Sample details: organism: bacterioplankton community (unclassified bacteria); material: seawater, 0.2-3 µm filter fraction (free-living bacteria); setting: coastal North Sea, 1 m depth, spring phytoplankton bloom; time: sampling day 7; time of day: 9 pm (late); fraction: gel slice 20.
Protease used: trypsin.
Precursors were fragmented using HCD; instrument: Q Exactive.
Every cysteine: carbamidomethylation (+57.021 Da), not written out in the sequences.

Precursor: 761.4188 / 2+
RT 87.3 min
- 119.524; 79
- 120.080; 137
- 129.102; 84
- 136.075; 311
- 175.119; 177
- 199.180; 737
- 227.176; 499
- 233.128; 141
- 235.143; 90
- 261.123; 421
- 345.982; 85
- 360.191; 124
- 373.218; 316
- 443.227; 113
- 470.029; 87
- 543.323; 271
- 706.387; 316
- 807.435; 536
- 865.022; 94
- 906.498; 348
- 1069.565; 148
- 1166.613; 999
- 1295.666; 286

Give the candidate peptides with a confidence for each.
- LIEPYVTYGIPTR (secure, 99%)

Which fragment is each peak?
y10 1166.613
a2 199.180
y7 807.435
b2 227.176
int(PY) 261.123
y8 906.498
y6 706.387
y3 373.218
imm. Y 136.075
y11 1295.666
y5 543.323
y1 175.119
y9 1069.565
int(PY-CO) 233.128
int(PYV) 360.191